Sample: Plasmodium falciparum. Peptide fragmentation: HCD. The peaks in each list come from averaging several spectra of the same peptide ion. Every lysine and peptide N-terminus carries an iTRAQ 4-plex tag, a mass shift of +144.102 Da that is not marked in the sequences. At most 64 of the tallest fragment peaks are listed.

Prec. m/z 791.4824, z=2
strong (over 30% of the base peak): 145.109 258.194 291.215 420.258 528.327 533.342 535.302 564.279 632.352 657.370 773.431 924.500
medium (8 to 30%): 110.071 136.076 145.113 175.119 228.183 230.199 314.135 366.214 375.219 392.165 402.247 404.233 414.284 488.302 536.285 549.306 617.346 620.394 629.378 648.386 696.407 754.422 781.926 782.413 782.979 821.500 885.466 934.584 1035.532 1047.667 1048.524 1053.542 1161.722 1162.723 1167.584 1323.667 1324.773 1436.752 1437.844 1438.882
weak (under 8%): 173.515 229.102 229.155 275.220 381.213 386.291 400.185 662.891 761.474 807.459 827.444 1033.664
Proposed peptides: {"LYNILKEEK": "confident"}
Modified residues: only the fixed ones | Elemental formula: C65[13C]9H124N15[15N]3O19 | Monoisotopic mass: 1580.9503 Da | Bond coverage: 8 of 8
Peak annotations: 291.215 = y1 | 420.258 = y2 | 549.306 = y3 | 821.500 = y4 | 934.584 = y5 | 1047.667 = y6 | 1161.722 = y7 | 1324.773 = y8 | 662.891 = y8++ | 258.194 = b1 | 535.302 = b3 | 648.386 = b4 | 761.474 = b5 | 1033.664 = b6 | 1162.723 = b7 | 402.247 = y2-H2O | 230.199 = a1 | 620.394 = a4 | 782.979 = precursor-NH3++ | 136.076 = imm(Y) | 145.109 = intact tag